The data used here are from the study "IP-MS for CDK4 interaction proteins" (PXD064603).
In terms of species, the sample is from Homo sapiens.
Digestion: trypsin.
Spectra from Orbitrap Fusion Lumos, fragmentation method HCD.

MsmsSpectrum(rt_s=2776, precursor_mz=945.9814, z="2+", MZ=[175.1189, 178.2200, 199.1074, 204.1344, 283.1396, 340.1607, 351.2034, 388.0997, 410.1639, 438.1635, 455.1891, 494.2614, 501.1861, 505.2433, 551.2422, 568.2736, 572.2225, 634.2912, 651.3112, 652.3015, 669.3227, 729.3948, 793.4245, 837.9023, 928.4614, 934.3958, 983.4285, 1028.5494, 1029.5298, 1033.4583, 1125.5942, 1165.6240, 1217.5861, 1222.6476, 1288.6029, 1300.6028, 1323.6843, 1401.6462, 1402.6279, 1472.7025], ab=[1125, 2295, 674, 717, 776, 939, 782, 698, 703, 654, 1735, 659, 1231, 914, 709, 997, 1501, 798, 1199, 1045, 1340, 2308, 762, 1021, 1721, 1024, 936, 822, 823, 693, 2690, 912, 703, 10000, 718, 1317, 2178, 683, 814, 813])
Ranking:
1) DGPNALTPPPTTPE[Carbamidomethyl]WIK: long shot
2) DGPNALTPPPTTPEWIK[Carbamidomethyl]: long shot
Same sequence; the site is what is uncertain.
Peak labels, taking the likeliest candidate: 199.11 is int. TP, 283.14 is int. PNA, 340.16 is int. GPNA, 438.16 is b5-NH3, 455.19 is b5, 494.26 is int. PPPTT, 551.24 is b6-NH3, 568.27 is b6, 651.31 is b7-H2O, 669.32 is b7, 729.39 is y5, 1028.55 is y8, 1125.59 is y9, 1222.65 is y10